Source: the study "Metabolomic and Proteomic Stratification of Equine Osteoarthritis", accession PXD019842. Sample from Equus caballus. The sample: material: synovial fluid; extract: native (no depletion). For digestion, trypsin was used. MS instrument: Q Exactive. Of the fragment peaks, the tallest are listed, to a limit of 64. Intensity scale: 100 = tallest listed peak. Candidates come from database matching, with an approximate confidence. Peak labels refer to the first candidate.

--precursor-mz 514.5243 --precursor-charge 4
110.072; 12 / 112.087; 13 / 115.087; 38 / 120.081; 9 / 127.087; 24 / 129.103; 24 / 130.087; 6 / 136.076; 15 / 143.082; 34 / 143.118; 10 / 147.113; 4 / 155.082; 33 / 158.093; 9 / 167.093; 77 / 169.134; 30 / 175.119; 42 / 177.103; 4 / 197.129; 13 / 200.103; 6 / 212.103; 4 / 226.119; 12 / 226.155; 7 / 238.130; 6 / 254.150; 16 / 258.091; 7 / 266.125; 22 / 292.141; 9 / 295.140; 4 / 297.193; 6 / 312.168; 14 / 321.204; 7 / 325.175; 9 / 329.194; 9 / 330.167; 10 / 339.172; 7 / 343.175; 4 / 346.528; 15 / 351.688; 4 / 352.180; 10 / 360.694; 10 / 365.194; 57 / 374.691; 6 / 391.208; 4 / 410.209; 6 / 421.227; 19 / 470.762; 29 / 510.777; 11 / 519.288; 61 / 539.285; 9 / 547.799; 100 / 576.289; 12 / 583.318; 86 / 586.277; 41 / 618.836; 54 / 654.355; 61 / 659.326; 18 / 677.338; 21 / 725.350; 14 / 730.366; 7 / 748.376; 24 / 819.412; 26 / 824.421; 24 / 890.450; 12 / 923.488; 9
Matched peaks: 110.072 = immonium H, 112.087 = immonium R-NH3, 115.087 = internal AA-CO, 127.087 = internal GP-CO, 129.103 = a1, 143.082 = internal AA, 155.082 = internal GP, 158.093 = y1-NH3, 169.134 = internal PV-CO, 175.119 = y1, 197.129 = internal PV, 200.103 = internal AAG, 212.103 = internal PN, 226.119 = internal AGP, 254.150 = internal GPV, 258.091 = internal PC[Carbamidomethyl], 312.168 = y3-NH3, 329.194 = y3, 330.167 = b6-H2O++, 339.172 = b6++, 346.528 = y9+++, 365.194 = b3, 374.691 = b7++, 410.209 = b8++, 421.227 = y7++, 470.762 = y8++, 510.777 = y9-NH3++, 519.288 = y9++, 539.285 = y10-NH3++, 547.799 = y10++, 576.289 = b5, 583.318 = y11++, 586.277 = y5, 618.836 = y12++, 654.355 = y13++, 659.326 = b6-H2O, 677.338 = b6, 725.350 = y6-NH3, 730.366 = b7-H2O, 748.376 = b7, 819.412 = b8, 824.421 = y7-NH3, 890.450 = b9, 923.488 = y8-NH3
Ranking:
1. [Carbamidomethyl]-VAHPNTAAAAGPVVRPC[Carbamidomethyl]PGR (uncertain)
2. VAH[Carbamidomethyl]PNTAAAAGPVVRPC[Carbamidomethyl]PGR (outside chance)
Same sequence; the site is what is uncertain.
Precursor neutral mass: 2054.068 Da